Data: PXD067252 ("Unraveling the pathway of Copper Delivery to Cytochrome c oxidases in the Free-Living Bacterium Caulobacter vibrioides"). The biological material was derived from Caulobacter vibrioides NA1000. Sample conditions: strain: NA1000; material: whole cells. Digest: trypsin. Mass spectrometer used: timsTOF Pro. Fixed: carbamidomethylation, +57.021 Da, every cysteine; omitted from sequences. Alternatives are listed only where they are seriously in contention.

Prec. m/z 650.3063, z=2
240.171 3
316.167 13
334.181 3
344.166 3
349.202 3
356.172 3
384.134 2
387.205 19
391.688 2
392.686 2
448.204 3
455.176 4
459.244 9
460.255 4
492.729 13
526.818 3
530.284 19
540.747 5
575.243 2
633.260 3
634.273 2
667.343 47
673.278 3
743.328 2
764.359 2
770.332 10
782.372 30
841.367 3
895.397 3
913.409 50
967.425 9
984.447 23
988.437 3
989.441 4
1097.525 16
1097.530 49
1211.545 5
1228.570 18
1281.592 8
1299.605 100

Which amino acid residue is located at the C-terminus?
Arginine [R].

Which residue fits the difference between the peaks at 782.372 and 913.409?
The residue matching the gap of 131.037 is methionine (M), residue mass 131.040.

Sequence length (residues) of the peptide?
Residues: 11.

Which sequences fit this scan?
#1 AMLAMDHAFHR (99%)

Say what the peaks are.
459.244 (y3), 530.284 (y4), 667.343 (y5), 782.372 (y6), 391.688 (y6^2+), 913.409 (y7), 984.447 (y8), 492.729 (y8^2+), 1097.530 (y9), 1228.570 (y10), 316.167 (b3), 387.205 (b4), 770.332 (b7), 841.367 (b8), 988.437 (b9), 764.359 (y6-H2O), 895.397 (y7-H2O), 448.204 (y7-H2O^2+), 967.425 (y8-NH3), 1211.545 (y10-NH3), 1299.605 (precursor), 356.172 (internal HAF), 384.134 (internal MDH)

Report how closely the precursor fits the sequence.
We calculate m/z 650.3079, so the error is -2.4 ppm.

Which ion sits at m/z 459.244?
What appears at m/z 459.244 is y3, namely the last 3 residues (FHR), charge 1+.

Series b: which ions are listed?
b3, b4, b7, b8 and b9.